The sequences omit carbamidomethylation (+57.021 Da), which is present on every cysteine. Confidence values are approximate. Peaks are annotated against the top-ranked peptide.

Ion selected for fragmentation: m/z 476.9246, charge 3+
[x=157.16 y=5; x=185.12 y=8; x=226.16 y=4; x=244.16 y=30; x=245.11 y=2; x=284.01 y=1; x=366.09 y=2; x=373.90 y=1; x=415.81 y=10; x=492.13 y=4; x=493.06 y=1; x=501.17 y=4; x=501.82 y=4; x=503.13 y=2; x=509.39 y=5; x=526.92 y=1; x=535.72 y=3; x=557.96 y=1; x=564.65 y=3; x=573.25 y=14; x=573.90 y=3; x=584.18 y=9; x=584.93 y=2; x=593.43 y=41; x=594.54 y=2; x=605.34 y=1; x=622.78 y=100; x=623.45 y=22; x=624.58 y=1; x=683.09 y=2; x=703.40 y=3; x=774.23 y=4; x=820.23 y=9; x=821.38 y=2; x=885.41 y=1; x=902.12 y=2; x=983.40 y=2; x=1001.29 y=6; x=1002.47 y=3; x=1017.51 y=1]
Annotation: [(622.78, "y11++"), (593.43, "b11++"), (244.16, "y2"), (573.25, "y10++"), (415.81, "y11+++ or y7-NH3++"), (584.18, "b11-H2O++"), (820.23, "b8"), (185.12, "b2"), (509.39, "y9++"), (157.16, "a2"), (492.13, "b9++"), (226.16, "y2-H2O"), (535.72, "b10++"), (821.38, "b8 13C"), (983.40, "b9")]
ID: AIVQAVTHYSDPK [99%]
Formula: C64H101N17O20; Calculated mass: 1427.7409 Da; Share of listed intensity explained: 76%; Bond coverage: 7 of 12; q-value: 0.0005; Stretches of unproven order: A1-I2, A5-H8, P12-K13

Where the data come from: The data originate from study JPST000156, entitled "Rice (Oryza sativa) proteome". Organism(s): Oryza sativa. Sample details: material: undifferentiated cultured cells; extract: tryptic digest; fraction: IEF fraction 5. The protease used was trypsin. Data acquired on LTQ Orbitrap. Fragment masses are of low resolution, good to about 0.5 m/z.